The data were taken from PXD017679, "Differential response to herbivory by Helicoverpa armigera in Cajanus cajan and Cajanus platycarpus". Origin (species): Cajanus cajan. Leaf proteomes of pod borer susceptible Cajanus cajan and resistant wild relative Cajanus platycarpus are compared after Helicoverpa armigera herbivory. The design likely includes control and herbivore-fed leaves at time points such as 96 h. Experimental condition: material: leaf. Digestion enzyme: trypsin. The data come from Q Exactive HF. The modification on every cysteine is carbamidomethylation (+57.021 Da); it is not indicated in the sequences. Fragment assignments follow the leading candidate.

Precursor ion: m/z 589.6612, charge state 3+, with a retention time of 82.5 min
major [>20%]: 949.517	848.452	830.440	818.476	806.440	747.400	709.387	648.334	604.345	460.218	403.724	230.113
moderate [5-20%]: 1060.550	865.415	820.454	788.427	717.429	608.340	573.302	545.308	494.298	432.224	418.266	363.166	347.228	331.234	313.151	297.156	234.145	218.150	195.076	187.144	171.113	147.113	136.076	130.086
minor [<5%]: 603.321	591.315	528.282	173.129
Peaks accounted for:
y1 +K: 147.11
y2 +S: 234.15
y3 +L: 347.23
y4 +F: 494.30
y5 +N: 608.34
y6 +T: 709.39
y7 +P: 806.44
y7++: 403.72
b5: 591.32
b6 +G: 648.33
b7 +V: 747.40
b8 +T: 848.45
y1-NH3: 130.09
y7-H2O: 788.43
b5-H2O: 573.30
b8-H2O: 830.44
a8: 820.45
internal PTN: 313.15
internal TNF: 363.17
internal PTNF: 460.22
immonium Y: 136.08
Best candidate: KLYEGGVTLPTNFLSK 99%
Error: +0.2 ppm
Explained intensity: 60%
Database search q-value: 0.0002
Observed mass: 1765.962 Da
Order taken from the database: K1-G5